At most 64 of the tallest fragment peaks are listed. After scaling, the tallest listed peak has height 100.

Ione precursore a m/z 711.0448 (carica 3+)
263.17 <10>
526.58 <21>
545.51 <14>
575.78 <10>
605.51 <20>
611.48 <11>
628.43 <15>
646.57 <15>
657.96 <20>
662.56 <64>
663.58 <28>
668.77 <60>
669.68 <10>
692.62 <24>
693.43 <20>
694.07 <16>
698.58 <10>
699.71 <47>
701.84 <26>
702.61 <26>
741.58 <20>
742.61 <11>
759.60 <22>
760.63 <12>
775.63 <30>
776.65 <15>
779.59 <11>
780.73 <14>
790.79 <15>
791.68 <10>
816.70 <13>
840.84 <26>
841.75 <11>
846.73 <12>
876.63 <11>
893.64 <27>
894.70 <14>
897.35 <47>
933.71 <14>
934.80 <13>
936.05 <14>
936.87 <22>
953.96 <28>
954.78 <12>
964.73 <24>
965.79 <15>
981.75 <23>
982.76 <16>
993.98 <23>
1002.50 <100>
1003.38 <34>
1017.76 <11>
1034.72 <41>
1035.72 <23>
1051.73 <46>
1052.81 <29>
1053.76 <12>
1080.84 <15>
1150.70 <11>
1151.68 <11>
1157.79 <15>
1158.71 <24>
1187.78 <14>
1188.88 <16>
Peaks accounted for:
545.51: y4
692.62: y5
779.59: y6
893.64: y7
964.73: y8
1051.73: y9
526.58: y9++
1150.70: y10
611.48: y11++
840.84: y15++
897.35: y16++
953.96: y17++
1002.50: y18++
981.75: b9
1080.84: b10
662.56: b18+++
876.63: y7-NH3
668.77: y18+++ or y12++
894.70: y7 isotope
965.79: y8 isotope
982.76: b9 isotope
1052.81: y9 isotope
Proposed sequence: KPIITIEDAVSANSFFHNK
Match confidence: very strong, 99%
Mods: none
Formula: C97H151N25O29
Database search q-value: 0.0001
Observed mass: 2130.113 Da

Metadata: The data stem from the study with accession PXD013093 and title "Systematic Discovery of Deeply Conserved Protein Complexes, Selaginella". The sample derives from Selaginella moellendorffii. Recorded for this sample: run type: fraction series; material: green tissue; extract: native protein extract, size exclusion chromatography; fraction: SEC fraction 20. Digestion enzyme: trypsin. MS instrument: Orbitrap Fusion Lumos. Low-resolution MS/MS; allow 0.5 m/z on fragment masses.